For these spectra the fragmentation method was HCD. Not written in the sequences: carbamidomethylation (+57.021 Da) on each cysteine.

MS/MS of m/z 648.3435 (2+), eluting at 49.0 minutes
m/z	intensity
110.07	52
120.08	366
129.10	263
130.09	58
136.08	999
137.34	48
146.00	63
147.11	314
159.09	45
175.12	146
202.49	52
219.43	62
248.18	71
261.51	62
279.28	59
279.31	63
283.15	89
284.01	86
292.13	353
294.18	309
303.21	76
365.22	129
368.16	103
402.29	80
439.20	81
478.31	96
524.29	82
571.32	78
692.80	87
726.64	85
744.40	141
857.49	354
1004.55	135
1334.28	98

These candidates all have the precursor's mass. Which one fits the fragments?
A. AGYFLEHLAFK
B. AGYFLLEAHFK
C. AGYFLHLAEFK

The answer is A.

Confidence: secure
Annotation:
Y immonium: 136.08
F immonium: 120.08
y7: 857.49
b3: 292.13
y1: 147.11
y2: 294.18
y1-H2O: 129.10
y6: 744.40
y8: 1004.55
y3: 365.22
int(GYF): 368.16
y4: 478.31
b4: 439.20
y1-NH3: 130.09
H immonium: 110.07